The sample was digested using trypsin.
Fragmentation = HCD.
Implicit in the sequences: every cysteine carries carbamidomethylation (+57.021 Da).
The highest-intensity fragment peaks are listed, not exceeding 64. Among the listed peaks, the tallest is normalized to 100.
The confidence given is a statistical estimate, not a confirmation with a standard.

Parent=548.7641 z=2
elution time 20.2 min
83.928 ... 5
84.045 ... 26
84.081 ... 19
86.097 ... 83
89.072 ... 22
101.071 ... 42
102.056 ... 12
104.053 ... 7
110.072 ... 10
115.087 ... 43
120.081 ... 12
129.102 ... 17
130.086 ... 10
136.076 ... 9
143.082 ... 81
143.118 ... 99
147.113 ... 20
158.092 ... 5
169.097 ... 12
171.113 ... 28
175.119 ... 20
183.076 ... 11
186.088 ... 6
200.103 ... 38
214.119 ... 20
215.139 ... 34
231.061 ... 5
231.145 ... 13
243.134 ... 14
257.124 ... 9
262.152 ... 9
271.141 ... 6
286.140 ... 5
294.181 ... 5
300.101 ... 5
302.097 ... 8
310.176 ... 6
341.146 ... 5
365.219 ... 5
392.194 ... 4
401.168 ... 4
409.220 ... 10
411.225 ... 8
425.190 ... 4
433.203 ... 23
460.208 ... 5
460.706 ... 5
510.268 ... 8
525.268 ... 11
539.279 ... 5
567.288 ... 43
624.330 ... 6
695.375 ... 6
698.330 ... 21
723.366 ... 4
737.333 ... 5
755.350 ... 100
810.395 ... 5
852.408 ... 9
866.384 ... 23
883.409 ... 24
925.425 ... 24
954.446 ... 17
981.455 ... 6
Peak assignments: 175.119 [y1], 262.152 [y2], 409.220 [y3], 510.268 [y4], 567.288 [y5], 698.330 [y6], 755.350 [y7], 883.409 [y8], 954.446 [y9], 143.082 [b2], 214.119 [b3], 158.092 [y1-NH3], 392.194 [y3-NH3], 866.384 [y8-NH3], 433.203 [y8-H2O^2], 115.087 [a2], 186.088 [int(QG)], 200.103 [int(AQ)], 257.124 [int(AQG)], 271.141 [int(AAQ)], 84.045 [imm Q-NH3], 101.071 [imm Q], 104.053 [imm M], 120.081 [imm F]
Peptide call: AAAQGMGTFSR
P(correct): 0.99
Competing matches: none close
Mods: none
Chemical formula: C45H73N15O15S
Precursor error: +0.5 ppm
Share of listed intensity explained: 51%
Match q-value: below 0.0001